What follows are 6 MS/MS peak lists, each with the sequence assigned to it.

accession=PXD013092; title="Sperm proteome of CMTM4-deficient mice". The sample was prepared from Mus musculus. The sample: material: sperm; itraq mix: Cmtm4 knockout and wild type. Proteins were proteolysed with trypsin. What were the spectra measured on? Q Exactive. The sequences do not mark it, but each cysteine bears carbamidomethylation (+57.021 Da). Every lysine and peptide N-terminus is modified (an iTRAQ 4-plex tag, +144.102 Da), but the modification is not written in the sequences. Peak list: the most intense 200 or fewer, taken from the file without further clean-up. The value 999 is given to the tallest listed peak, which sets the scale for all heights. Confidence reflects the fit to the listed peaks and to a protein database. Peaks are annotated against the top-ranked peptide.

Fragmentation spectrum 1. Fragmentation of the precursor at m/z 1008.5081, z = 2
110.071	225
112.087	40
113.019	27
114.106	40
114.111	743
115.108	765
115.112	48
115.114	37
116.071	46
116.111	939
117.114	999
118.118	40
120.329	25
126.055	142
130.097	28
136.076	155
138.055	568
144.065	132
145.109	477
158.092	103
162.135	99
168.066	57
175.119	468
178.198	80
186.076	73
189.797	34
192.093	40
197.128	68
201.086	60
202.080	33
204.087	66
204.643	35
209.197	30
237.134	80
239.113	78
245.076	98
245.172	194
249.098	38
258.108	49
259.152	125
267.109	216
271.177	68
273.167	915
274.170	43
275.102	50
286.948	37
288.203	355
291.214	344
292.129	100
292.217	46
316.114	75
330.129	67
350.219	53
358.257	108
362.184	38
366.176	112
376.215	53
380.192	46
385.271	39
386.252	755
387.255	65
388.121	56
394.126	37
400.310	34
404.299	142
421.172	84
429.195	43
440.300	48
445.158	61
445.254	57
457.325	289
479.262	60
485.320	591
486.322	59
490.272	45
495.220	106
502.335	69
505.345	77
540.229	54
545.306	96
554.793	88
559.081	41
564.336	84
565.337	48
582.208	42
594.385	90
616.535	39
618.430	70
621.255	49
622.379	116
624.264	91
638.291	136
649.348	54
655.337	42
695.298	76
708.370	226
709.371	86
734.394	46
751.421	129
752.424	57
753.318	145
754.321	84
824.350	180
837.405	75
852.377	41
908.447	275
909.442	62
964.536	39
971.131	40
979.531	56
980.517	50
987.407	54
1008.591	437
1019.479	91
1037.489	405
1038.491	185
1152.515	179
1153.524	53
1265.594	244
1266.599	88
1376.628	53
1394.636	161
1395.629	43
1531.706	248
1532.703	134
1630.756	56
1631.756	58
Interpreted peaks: 175.12 y1, 288.20 y2, 545.31 y4, 708.37 y5, 837.41 y6, 908.45 y7, 1037.49 y8, 1152.52 y9, 1265.59 y10, 1394.64 y11, 1531.71 y12, 1630.76 y13, 273.17 b1, 386.25 b2, 485.32 b3, 622.38 b4, 751.42 b5, 979.53 b7, 490.27 b7^2, 554.79 b8^2, 158.09 y1-NH3, 271.18 y2-NH3, 1019.48 y8-H2O, 1376.63 y11-H2O, 734.39 b5-NH3, 245.17 a1, 358.26 a2, 457.33 a3, 594.39 a4, 201.09 EA internal, 237.13 VH internal, 239.11 HE-CO internal, 245.08 DE internal, 249.10 HE-H2O internal, 258.11 QE internal, 267.11 HE internal, 292.13 YQ internal, 316.11 DEA internal, 330.13 EAE internal, 350.22 LVH internal, 362.18 HEL-H2O internal, 366.18 VHE internal, 380.19 HEL internal, 421.17 EYQ internal, 429.20 LDEA internal, 445.16 DEAE internal, 479.26 LVHE internal, 495.22 HELD internal, 110.07 H immonium, 112.09 R-NH3 immonium, 136.08 Y immonium, 145.11 tag ion, 114.11 reporter, 114.11 reporter, 115.11 reporter, 115.11 reporter, 115.11 reporter, 116.11 reporter, 117.11 reporter, 118.12 reporter isotope, 274.17 b1 isotope, 387.26 b2 isotope, 486.32 b3 isotope, 709.37 y5 isotope, 752.42 b5 isotope, 1038.49 y8 isotope, 1153.52 y9 isotope, 1266.60 y10 isotope, 1395.63 y11 isotope, 1532.70 y12 isotope, 1631.76 y13 isotope
Sequences that fit:
1) QLVHELDEAEYQEIR [0.99]
Modified residues: only the fixed ones; Theoretical neutral mass: 2015.0082 Da; Organism: Mus musculus

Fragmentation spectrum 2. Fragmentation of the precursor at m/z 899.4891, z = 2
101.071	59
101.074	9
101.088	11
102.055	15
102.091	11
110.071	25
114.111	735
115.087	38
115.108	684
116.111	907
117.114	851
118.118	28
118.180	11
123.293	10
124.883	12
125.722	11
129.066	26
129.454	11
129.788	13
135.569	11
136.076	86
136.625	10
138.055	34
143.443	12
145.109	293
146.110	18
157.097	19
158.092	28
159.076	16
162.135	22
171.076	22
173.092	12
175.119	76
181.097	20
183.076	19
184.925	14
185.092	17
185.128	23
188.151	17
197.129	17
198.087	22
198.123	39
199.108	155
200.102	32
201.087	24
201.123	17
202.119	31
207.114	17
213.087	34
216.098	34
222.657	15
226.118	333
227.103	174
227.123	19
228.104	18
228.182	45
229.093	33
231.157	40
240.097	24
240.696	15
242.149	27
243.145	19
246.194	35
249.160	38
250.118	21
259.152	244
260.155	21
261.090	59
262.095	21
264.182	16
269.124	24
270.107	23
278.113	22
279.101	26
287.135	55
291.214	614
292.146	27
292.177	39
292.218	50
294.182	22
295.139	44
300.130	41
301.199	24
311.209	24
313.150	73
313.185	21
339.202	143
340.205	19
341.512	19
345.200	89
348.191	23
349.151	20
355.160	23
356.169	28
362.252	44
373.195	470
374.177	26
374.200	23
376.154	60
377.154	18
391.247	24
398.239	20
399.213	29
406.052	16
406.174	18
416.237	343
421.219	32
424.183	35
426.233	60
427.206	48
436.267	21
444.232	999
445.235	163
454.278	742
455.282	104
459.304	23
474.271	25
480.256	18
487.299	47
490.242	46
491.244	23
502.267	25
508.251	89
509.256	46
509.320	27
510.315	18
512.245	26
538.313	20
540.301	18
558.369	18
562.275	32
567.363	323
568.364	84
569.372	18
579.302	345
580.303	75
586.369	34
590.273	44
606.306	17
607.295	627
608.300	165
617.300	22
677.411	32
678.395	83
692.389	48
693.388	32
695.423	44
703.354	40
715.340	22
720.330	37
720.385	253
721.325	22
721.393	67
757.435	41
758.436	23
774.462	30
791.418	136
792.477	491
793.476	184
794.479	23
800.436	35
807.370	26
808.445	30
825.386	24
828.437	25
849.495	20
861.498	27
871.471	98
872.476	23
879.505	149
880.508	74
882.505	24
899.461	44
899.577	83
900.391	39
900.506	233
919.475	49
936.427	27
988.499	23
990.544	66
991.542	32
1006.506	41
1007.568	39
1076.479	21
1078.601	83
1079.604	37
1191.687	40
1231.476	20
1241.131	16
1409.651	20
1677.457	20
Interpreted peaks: 291.21 y1, 454.28 y2, 567.36 y3, 695.42 y4, 792.48 y5, 879.51 y6, 1007.57 y7, 1078.60 y8, 1191.69 y9, 259.15 b1, 373.20 b2, 444.23 b3, 607.30 b4, 720.39 b5, 791.42 b6, 919.48 b7, 1006.51 b8, 436.27 y2-H2O, 677.41 y4-H2O, 678.40 y4-NH3, 861.50 y6-H2O, 990.54 y7-NH3, 356.17 b2-NH3, 427.21 b3-NH3, 590.27 b4-NH3, 703.35 b5-NH3, 988.50 b8-H2O, 231.16 a1, 345.20 a2, 416.24 a3, 579.30 a4, 692.39 a5, 157.10 SP-CO internal, 185.09 SP internal, 185.13 LA internal, 198.09 QS-H2O internal, 198.12 PQ-CO internal, 200.10 AQ internal, 216.10 QS internal, 226.12 PQ internal, 242.15 QL internal, 269.12 AQS-H2O internal, 287.14 AQS internal, 295.14 QSP-H2O internal, 313.15 QSP internal, 313.19 LAQ internal, 339.20 PQL internal, 348.19 AYL internal, 349.15 NAY internal, 426.23 SPQL internal, 502.27 PQLY internal, 101.07 Q immonium, 136.08 Y immonium, 145.11 tag ion, 114.11 reporter, 115.11 reporter, 116.11 reporter, 117.11 reporter, 118.12 reporter isotope, 227.12 PQ internal isotope, 260.16 b1 isotope, 292.22 y1 isotope, 340.21 PQL internal isotope, 374.20 b2 isotope, 445.24 b3 isotope, 455.28 y2 isotope, 568.36 y3 isotope, 569.37 y3 2nd isotope, 580.30 a4 isotope, 608.30 b4 isotope, 693.39 a5 isotope, 721.39 b5 isotope, 793.48 y5 isotope, 794.48 y5 2nd isotope, 880.51 y6 isotope, 991.54 y7-NH3 isotope, 1079.60 y8 isotope
Sequences that fit:
1) NNAYLAQSPQLYK [0.99]
Modified residues: only the fixed ones; Theoretical neutral mass: 1796.9665 Da; Organism: Mus musculus

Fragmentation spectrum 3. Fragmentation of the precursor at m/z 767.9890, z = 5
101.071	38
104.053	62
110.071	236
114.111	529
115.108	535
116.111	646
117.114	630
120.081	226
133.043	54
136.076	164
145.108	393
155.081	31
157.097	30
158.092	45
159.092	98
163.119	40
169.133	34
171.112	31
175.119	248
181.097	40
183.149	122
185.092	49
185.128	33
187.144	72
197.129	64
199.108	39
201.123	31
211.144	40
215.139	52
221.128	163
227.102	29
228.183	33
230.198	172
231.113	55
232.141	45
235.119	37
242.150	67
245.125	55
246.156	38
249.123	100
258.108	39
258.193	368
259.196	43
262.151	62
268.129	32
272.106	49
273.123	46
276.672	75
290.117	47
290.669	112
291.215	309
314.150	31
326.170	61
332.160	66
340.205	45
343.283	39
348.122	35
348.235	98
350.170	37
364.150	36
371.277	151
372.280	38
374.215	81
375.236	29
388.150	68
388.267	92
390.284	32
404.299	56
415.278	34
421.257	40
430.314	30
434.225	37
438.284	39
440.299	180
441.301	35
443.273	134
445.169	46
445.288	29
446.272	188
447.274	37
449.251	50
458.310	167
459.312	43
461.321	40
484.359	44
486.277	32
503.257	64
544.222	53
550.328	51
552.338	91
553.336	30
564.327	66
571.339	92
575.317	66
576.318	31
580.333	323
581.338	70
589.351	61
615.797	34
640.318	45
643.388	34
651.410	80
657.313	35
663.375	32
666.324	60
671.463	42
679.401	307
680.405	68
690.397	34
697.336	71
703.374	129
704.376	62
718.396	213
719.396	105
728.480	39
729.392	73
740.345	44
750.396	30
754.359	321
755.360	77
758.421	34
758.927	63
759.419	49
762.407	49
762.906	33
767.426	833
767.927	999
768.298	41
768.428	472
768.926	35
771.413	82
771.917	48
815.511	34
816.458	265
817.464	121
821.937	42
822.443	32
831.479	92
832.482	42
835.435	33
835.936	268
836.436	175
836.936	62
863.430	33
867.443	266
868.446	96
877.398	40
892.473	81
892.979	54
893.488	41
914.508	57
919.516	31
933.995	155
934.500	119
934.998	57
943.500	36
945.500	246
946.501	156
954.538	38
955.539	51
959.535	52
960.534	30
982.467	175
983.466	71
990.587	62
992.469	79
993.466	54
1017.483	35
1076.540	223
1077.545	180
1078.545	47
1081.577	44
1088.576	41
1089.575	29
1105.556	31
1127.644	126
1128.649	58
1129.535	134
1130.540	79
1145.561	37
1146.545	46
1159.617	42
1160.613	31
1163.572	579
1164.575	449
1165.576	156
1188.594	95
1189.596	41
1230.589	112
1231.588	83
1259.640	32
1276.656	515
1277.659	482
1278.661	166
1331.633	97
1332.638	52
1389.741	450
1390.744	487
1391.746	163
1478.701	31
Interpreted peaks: 175.12 y1, 246.16 y2, 374.22 y3, 503.26 y4, 640.32 y5, 697.34 y6, 754.36 y7, 867.44 y8, 434.23 y8^2, 982.47 y9, 1129.54 y10, 1230.59 y11, 615.80 y11^2, 1331.63 y12, 666.32 y12^2, 1478.70 y13, 258.19 b1, 443.27 b3, 580.33 b4, 290.67 b4^2, 679.40 b5, 340.21 b5^2, 990.59 b8, 1127.64 b9, 564.33 b9^2, 663.38 b11^2, 771.41 b13^2, 835.94 b14^2, 892.47 b15^2, 158.09 y1-NH3, 657.31 y12-H2O^2, 759.42 b6-NH3, 762.41 b13-H2O^2, 934.00 b16-H2O^2, 230.20 a1, 415.28 a3, 552.34 a4, 651.41 a5, 242.15 IAG internal, 272.11 GMT-H2O internal, 290.12 GMT internal, 332.16 TFT-H2O internal, 350.17 TFT internal, 364.15 TFD internal, 449.25 PTLH internal, 544.22 PTSEE internal, 101.07 Q immonium, 104.05 M immonium, 110.07 H immonium, 120.08 F immonium, 145.11 tag ion, 114.11 reporter, 115.11 reporter, 116.11 reporter, 117.11 reporter, 259.20 b1 isotope, 553.34 a4 isotope, 581.34 b4 isotope, 680.41 b5 isotope, 755.36 y7 isotope, 762.91 b13-H2O^2 isotope, 771.92 b13^2 isotope, 836.44 b14^2 isotope, 836.94 b14^2 2nd isotope, 868.45 y8 isotope, 892.98 b15^2 isotope, 893.49 b15^2 2nd isotope, 934.50 b16-H2O^2 isotope, 935.00 b16-H2O^2 2nd isotope, 983.47 y9 isotope, 1128.65 b9 isotope, 1130.54 y10 isotope, 1231.59 y11 isotope, 1332.64 y12 isotope
Sequences that fit:
1) LGQHVPTLHPTSEELTIAGMTFTTFDLGGHEQAR [0.99]
Modified residues: only the fixed ones; Theoretical neutral mass: 3834.9121 Da; Organism: Mus musculus

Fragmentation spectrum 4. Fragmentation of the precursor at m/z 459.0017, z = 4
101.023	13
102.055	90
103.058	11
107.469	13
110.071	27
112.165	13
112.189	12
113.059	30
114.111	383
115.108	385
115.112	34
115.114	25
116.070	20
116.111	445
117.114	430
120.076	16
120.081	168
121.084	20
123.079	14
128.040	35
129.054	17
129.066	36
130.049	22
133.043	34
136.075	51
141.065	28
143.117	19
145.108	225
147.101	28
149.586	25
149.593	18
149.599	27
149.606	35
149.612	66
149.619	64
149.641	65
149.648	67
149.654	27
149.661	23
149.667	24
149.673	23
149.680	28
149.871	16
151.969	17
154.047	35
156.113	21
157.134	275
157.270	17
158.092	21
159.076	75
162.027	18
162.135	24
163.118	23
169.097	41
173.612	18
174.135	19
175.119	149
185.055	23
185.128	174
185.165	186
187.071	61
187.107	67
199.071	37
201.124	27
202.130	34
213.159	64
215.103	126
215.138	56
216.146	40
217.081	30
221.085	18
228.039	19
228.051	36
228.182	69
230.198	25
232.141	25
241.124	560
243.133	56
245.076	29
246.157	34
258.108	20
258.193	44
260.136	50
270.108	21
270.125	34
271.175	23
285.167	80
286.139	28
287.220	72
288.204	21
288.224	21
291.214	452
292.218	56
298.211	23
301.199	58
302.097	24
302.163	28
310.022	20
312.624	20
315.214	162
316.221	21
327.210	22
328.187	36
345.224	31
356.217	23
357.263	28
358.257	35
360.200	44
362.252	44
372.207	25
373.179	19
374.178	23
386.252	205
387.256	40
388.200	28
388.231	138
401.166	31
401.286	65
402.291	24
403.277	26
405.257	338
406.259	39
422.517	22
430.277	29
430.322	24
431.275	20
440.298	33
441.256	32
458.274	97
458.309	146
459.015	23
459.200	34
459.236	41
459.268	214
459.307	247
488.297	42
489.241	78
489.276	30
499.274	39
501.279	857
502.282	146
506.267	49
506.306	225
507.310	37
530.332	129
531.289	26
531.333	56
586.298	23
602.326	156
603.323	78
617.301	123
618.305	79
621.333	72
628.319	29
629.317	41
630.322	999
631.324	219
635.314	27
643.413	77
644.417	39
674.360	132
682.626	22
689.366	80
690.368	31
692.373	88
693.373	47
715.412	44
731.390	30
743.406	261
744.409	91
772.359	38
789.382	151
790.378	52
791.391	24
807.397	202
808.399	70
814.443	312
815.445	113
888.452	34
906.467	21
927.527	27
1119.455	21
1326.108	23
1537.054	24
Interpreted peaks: 291.21 y1, 405.26 y2, 506.31 y3, 621.33 y4, 692.37 y5, 807.40 y6, 906.47 y7, 202.13 b1, 315.21 b2, 386.25 b3, 501.28 b4, 630.32 b5, 743.41 b6, 814.44 b7, 927.53 b8, 388.23 y2-NH3, 488.30 y3-H2O, 489.28 y3-NH3, 603.32 y4-H2O, 302.16 y4-H2O^2, 674.36 y5-H2O, 789.38 y6-H2O, 888.45 y7-H2O, 174.14 a1, 287.22 a2, 358.26 a3, 602.33 a5, 715.41 a6, 157.13 LA-CO internal, 159.08 AD-CO internal, 185.13 LA internal, 185.17 LV-CO internal, 187.07 AD internal, 187.11 VD-CO internal, 199.07 DT-H2O internal, 213.16 LV internal, 215.10 VD internal, 215.14 EL-CO internal, 217.08 DT internal, 243.13 EL internal, 245.08 DE internal, 286.14 VDA internal, 298.21 LAL internal, 302.10 DAD internal, 328.19 LVD internal, 401.17 VDAD internal, 102.06 E immonium, 145.11 tag ion, 114.11 reporter, 115.11 reporter, 115.11 reporter, 115.11 reporter, 116.11 reporter, 117.11 reporter, 103.06 E immonium isotope, 288.22 a2 isotope, 292.22 y1 isotope, 387.26 b3 isotope, 406.26 y2 isotope, 502.28 b4 isotope, 507.31 y3 isotope, 631.32 b5 isotope, 693.37 y5 isotope, 744.41 b6 isotope, 808.40 y6 isotope, 815.45 b7 isotope
Sequences that fit:
1) GLADELALVDADTNK [0.99]
Modified residues: only the fixed ones; Theoretical neutral mass: 1831.9771 Da

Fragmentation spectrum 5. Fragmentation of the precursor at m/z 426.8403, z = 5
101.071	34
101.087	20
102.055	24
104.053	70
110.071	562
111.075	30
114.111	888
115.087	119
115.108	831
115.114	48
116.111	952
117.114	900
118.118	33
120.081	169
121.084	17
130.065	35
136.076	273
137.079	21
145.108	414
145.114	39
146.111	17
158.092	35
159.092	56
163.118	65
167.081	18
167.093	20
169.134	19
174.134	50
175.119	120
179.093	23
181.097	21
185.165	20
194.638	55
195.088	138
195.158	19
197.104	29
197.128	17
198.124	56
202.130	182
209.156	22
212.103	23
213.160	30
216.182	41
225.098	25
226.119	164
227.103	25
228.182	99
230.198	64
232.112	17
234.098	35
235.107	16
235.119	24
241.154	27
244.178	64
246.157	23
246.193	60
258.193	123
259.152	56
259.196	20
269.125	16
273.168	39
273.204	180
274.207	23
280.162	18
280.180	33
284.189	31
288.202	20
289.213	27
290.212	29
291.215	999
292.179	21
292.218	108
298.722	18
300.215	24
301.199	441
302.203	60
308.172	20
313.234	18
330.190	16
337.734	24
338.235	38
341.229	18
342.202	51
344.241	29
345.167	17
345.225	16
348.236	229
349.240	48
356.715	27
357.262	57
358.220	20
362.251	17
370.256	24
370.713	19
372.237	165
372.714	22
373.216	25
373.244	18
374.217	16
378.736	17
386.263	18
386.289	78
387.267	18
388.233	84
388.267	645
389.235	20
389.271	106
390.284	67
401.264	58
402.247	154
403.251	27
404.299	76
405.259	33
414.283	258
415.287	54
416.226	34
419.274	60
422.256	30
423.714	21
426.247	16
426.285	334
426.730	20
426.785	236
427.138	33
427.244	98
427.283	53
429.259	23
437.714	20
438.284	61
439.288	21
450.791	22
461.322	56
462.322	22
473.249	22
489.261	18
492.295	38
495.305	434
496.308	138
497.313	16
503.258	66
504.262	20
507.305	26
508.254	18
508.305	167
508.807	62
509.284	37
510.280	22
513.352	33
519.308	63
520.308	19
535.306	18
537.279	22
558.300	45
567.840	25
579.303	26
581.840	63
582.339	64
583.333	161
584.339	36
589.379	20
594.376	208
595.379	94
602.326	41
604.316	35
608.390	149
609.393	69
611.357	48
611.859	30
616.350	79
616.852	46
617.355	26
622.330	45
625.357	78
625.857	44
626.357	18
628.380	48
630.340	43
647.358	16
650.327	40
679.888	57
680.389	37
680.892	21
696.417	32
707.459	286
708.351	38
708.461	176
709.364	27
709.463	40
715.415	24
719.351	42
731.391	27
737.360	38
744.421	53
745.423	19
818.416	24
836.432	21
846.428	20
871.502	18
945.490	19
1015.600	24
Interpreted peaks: 291.22 y1, 388.27 y2, 194.64 y2^2, 519.31 y3, 744.42 y5, 372.71 y5^2, 202.13 b1, 301.20 b2, 414.28 b3, 513.35 b4, 628.38 b5, 450.79 b6^2, 1015.60 b7, 508.31 b7^2, 581.84 b8^2, 625.36 b9^2, 370.26 y2-H2O, 630.34 y4-NH3, 616.35 b9-H2O^2, 174.13 a1, 273.20 a2, 386.29 a3, 185.17 VI-CO internal, 197.10 SH-CO internal, 198.12 PQ-CO internal, 213.16 VI internal, 225.10 SH internal, 226.12 PQ internal, 235.11 FS internal, 235.12 HP internal, 388.23 DK internal, 503.26 DKD internal, 602.33 VDKD internal, 622.33 KDFS internal, 650.33 DKDF internal, 101.07 Q immonium, 104.05 M immonium, 110.07 H immonium, 120.08 F immonium, 145.11 tag ion, 114.11 reporter, 115.11 reporter, 115.11 reporter, 116.11 reporter, 117.11 reporter, 111.08 H immonium isotope, 118.12 reporter isotope, 121.08 F immonium isotope, 146.11 tag ion isotope, 274.21 a2 isotope, 292.22 y1 isotope, 302.20 b2 isotope, 389.24 DK internal isotope, 389.27 y2 isotope, 415.29 b3 isotope, 504.26 DKD internal isotope, 508.81 b7^2 isotope, 520.31 y3 isotope, 582.34 b8^2 isotope, 616.85 b9-H2O^2 isotope, 617.36 b9-H2O^2 2nd isotope, 625.86 b9^2 isotope, 626.36 b9^2 2nd isotope, 745.42 y5 isotope
Sequences that fit:
1) GVIVDKDFSHPQMPK [0.99]
Modified residues: only the fixed ones; Theoretical neutral mass: 2129.1669 Da; Organism: Mus musculus

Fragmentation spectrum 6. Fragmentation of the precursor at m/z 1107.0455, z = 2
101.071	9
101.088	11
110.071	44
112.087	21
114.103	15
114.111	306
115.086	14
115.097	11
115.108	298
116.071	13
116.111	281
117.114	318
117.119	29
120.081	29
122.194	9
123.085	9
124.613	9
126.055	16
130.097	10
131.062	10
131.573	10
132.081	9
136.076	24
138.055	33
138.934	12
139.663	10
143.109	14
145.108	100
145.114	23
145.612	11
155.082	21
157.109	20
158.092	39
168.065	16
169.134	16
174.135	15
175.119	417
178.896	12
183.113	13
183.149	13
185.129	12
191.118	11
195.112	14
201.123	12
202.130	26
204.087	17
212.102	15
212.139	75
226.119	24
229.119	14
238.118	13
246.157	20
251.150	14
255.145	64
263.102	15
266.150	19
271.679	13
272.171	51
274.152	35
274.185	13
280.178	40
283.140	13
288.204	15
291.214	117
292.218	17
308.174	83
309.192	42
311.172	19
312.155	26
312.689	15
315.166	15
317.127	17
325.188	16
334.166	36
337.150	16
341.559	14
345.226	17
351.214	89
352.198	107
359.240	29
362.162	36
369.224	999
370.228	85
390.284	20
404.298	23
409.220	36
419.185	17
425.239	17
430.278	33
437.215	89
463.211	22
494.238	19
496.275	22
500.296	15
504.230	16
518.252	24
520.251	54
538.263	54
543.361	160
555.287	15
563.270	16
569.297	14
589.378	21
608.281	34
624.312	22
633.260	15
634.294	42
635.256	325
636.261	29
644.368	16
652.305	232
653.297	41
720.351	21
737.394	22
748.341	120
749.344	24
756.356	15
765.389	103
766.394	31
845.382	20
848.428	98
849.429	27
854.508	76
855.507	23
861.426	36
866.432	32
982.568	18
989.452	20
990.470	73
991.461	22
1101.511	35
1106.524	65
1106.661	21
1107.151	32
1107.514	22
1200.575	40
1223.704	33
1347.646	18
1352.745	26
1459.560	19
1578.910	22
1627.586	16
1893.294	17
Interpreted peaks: 175.12 y1, 272.17 y2, 369.22 y3, 1101.51 y10, 1200.58 y11, 1347.65 y12, 308.17 b1, 437.22 b2, 538.26 b3, 652.31 b4, 765.39 b5, 866.43 b6, 157.11 y1-H2O, 158.09 y1-NH3, 255.15 y2-NH3, 351.21 y3-H2O, 352.20 y3-NH3, 520.25 b3-H2O, 634.29 b4-H2O, 848.43 b6-H2O, 280.18 a1, 409.22 a2, 624.31 a4, 737.39 a5, 195.11 PP internal, 201.12 LD-CO internal, 229.12 LD internal, 317.13 VGC internal, 112.09 R-NH3 immonium, 120.08 F immonium, 136.08 Y immonium, 145.11 tag ion, 114.10 reporter, 114.11 reporter, 115.11 reporter, 116.11 reporter, 117.11 reporter, 117.12 reporter, 370.23 y3 isotope, 766.39 b5 isotope, 849.43 b6-H2O isotope
Sequences that fit:
1) YETNLTFVGCVGMLDPPR [0.99]
Modified residues: only the fixed ones; Theoretical neutral mass: 2212.0778 Da; Organism: Mus musculus